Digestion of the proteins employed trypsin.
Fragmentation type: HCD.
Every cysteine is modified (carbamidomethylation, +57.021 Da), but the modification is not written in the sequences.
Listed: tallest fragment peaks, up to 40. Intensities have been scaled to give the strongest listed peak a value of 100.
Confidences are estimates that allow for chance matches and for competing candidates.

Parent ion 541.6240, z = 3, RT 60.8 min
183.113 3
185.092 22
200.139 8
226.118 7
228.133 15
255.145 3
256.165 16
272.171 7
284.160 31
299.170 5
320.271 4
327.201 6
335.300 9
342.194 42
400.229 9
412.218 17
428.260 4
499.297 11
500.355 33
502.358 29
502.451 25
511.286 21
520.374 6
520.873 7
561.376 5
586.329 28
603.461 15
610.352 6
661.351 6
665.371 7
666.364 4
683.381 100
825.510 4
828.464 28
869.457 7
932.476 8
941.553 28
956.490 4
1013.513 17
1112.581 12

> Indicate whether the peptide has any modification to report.
Yes, list acetylation on the N-terminus.

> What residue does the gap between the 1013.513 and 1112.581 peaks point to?
The residue mass of valine (V) is 99.068, which matches the gap of 99.068.

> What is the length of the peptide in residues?
Number of residues: 15.

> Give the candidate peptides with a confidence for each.
(ac)-AAVQVVGSWPSVQPR (confidence 99%)

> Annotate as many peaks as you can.
185.09 b2
200.14 int. VQ-CO
226.12 int. QP
228.13 int. VQ
255.15 y2-NH3
256.17 a3
272.17 y2
284.16 b3
299.17 int. AVQ
327.20 int. VQV
342.19 y6^2
400.23 y3
412.22 b4
499.30 y4
511.29 b5
586.33 y5
610.35 b6
661.35 y12-H2O^2
665.37 y6-H2O
683.38 y6
869.46 y7
956.49 y8
1013.51 y9
1112.58 y10